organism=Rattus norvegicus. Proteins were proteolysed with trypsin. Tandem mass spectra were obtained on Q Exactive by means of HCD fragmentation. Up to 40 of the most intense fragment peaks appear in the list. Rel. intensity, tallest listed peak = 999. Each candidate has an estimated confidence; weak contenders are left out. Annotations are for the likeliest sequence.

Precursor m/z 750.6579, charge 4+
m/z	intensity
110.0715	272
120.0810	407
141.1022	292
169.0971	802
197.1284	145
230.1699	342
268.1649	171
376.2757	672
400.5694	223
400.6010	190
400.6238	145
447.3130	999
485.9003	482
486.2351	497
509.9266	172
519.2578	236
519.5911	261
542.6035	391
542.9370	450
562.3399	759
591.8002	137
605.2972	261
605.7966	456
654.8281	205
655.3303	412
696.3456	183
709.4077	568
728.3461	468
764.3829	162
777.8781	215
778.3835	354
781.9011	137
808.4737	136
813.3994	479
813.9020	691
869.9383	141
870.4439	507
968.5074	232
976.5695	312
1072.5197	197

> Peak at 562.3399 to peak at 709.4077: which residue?
The peaks are 147.0678 apart, matching phenylalanine (F) with residue mass 147.0684.

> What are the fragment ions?
y(1) +K[TMT6plex] (376.2757), y(2) +A (447.3130), y(3) +D (562.3399), y(4) +F (709.4077), y(5) +V (808.4737), y(7) +PA (976.5695), b(8) (1072.5197), b(9)++ +H (605.2972), b(10)++ +V (654.8281), b(11)++ +M[Oxidation] (728.3461), b(11)+++ (485.9003), b(12)++ +V (777.8781), b(13)++ +A (813.3994), b(13)+++ (542.6035), b(14)++ +L (869.9383), internal AP-CO (141.1022), internal AP (169.0971), internal PAV (268.1649), imm H (110.0715), imm F (120.0810), cleaved tag (230.1699), b(11)+++ isotope (486.2351), b(13)+++ isotope (542.9370), b(12)++ isotope (778.3835), b(13)++ isotope (813.9020)

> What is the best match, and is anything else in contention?
[TMT6plex]-GDLSGHFEHVM[Oxidation]VALITAPAVFDAK[TMT6plex] (confident, 99%)

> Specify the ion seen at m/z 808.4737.
m/z 808.4737 is identified as y(5), representing the last 5 residues (VFDAK), charge 1+.

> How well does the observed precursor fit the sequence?
Theoretical m/z = 750.6571, thus error = +1.1 ppm.

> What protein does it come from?
Annexin A3 (Anxa3, P14669), residues 75 to 98.